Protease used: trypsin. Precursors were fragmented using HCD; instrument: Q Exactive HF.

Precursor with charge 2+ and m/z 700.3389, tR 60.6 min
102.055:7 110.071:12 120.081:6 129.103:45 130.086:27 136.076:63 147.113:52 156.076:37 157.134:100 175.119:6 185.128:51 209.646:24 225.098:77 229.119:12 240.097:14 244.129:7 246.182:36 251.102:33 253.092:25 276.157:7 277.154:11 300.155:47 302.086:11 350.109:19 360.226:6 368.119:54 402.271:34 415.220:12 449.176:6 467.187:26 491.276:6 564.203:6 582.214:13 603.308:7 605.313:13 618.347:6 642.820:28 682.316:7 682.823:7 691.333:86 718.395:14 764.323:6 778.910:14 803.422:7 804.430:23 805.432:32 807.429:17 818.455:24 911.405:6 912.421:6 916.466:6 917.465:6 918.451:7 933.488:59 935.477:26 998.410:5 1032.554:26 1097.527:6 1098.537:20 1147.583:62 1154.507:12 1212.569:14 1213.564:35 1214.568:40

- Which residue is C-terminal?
  That is lysine (K).

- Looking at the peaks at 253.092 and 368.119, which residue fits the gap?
  The spacing of 115.027 matches aspartate (D), whose residue mass is 115.027.

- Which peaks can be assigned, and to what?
  H immonium at 110.071 | y1-H2O at 129.103 | y1-NH3 at 130.086 | y1 at 147.113 | a2 at 225.098 | y2 at 246.182 | b2 at 253.092 | b3-H2O at 350.109 | b3 at 368.119 | y4 at 402.271 | int. VDSL at 415.220 | b4-H2O at 449.176 | b4 at 467.187 | b5-H2O at 564.203 | b5 at 582.214 | y6 at 618.347 | y12 2+ at 642.820 | prec-H2O 2+ at 691.333 | b7-H2O at 764.323 | y8 at 818.455 | y9-NH3 at 916.466 | y9-NH3 isotope at 917.465 | y9 at 933.488 | b9 at 998.410 | y10 at 1032.554 | y11 at 1147.583 | b11 at 1154.507

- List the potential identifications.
  N[+0.9840]HDVDSLTDGVVK (almost certain, 99%)

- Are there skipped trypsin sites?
  Count: 0.

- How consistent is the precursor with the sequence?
  m/z calculated: 700.3386. Resulting error: +0.4 ppm.